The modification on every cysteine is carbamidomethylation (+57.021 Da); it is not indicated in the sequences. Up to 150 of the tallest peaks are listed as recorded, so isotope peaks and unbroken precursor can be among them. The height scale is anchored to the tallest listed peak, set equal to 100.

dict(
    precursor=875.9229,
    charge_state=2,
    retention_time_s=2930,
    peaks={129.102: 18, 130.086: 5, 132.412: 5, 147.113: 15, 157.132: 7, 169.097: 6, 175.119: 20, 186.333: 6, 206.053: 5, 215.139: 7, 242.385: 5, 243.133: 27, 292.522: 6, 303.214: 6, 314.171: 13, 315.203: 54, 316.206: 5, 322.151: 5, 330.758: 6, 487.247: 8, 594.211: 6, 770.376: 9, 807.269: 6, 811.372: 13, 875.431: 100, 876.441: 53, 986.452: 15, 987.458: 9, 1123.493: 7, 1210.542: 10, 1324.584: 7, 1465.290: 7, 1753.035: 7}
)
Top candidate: IEALNSHTDEEVHTR
Confidence in the match: 0.99
Modified residues: none
Chemical formula: C72H115N23O28
Calculated mass: 1749.8282 Da
Precursor error: +1.7 ppm
Explained intensity: 24%
Observed mass: 1749.831 Da
Interpreted peaks:
ion	m/z
b2	243.133
y1	175.119
y8	986.452
b3	314.171
y10	1210.542
y6	770.376
y8 iso1	987.458
y11	1324.584
a2	215.139

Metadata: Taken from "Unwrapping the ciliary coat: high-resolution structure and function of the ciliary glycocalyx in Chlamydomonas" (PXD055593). Sample from Chlamydomonas reinhardtii. Sample conditions: strain: M32; genotype: wild type; material: isolated cilia. Proteolysis: trypsin. Note that the data were acquired on Q Exactive HF with HCD fragmentation.